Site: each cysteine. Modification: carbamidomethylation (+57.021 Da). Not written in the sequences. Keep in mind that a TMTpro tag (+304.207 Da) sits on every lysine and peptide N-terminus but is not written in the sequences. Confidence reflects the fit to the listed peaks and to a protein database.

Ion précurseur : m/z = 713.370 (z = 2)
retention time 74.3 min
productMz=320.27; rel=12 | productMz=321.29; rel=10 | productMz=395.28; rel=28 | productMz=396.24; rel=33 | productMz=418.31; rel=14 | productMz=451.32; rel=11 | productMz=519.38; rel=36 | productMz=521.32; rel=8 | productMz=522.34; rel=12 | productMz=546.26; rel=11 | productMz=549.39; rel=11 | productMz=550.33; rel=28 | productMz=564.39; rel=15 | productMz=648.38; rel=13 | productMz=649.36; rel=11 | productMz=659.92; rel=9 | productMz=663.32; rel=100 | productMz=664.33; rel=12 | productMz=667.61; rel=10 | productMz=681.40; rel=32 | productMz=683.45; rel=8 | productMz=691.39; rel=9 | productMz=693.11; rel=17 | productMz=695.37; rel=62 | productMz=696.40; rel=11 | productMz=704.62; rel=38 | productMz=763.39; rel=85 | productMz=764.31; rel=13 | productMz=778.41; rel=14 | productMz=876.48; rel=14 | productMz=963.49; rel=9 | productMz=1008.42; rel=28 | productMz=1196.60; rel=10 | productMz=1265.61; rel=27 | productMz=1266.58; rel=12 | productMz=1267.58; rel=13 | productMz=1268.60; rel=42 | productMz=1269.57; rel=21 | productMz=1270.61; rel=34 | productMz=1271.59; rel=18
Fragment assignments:
418.31  b1
519.38  b2
550.33  y4
648.38  b3
663.32  y5
664.33  y5 13C
704.62  parent-H2O++
763.39  b4
764.31  b4 13C
778.41  y6
876.48  b5
963.49  b6
1008.42  y8
Peptide call: LTEDLSCQR
Certainty: confident, 99%
Modified residues: only the fixed ones
Monoisotopic mass: 1424.7254 Da
Share of listed intensity explained: 45%
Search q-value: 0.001
Protein: Centromere protein F (CENPF, P49454)
Protein positions: 367-375
Taxon: Homo sapiens
Residues whose order the peaks leave open: C7-R9

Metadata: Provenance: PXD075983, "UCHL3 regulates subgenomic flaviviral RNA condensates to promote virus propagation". The specimen is from Homo sapiens. Proteolysis was carried out with trypsin. Tandem mass spectra were obtained on Q Exactive HF by means of CID fragmentation. Fragment masses are of low resolution, good to about 0.5 m/z.